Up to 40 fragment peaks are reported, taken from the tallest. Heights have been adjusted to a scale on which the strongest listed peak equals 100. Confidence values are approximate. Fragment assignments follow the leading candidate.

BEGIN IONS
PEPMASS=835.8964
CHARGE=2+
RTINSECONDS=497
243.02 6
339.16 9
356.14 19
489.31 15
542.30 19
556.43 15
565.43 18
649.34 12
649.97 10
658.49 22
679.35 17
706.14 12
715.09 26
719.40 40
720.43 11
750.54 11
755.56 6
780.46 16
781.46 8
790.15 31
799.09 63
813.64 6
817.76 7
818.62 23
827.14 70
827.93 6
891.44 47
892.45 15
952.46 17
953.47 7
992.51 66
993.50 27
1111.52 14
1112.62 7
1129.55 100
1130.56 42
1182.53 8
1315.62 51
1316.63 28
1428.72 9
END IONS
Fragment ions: 489.31 -> y4, 719.40 -> y6 +TE, 891.44 -> y8 +GD, 992.51 -> y9 +T, 1129.55 -> y10 +H, 565.43 -> y10^2+, 1315.62 -> y11 +W, 658.49 -> y11^2+, 1428.72 -> y12 +L, 715.09 -> y12^2+, 750.54 -> y13^2+ +A, 243.02 -> b2 +[Carbamidomethyl]-NA, 356.14 -> b3 +L, 542.30 -> b4 +W, 679.35 -> b5 +H, 780.46 -> b6 +T, 952.46 -> b8 +GD, 1182.53 -> b10 +TE, 1111.52 -> y10-H2O, 556.43 -> y10-H2O^2+, 649.34 -> y11-H2O^2+, 339.16 -> b3-NH3, 827.14 -> parent-H2O^2+, 720.43 -> y6 isotope, 781.46 -> b6 isotope, 892.45 -> y8 isotope, 953.47 -> b8 isotope, 993.50 -> y9 isotope, 1130.56 -> y10 isotope, 1316.63 -> y11 isotope
Suggested sequence: [Carbamidomethyl]-NALWHTGDTESQVR
ID confidence: 0.90
Modifications: carbamidomethylation on the N-terminus
Calculated mass: 1669.7808 Da
Intensity explained: 82%
Cleavages seen: 8 of 13
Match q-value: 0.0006
Source protein: Cartilage oligomeric matrix protein (COMP, P49747)
Position in protein: 652-665
Measured neutral mass: 1669.778 Da

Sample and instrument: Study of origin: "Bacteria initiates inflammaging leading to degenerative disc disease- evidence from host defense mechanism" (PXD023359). Sample organism: Homo sapiens. Recorded for this sample: clinical group: degenerated disc. The protease used was trypsin. Setup: LTQ Orbitrap Velos, CID. Fragment tolerance: 0.5 m/z.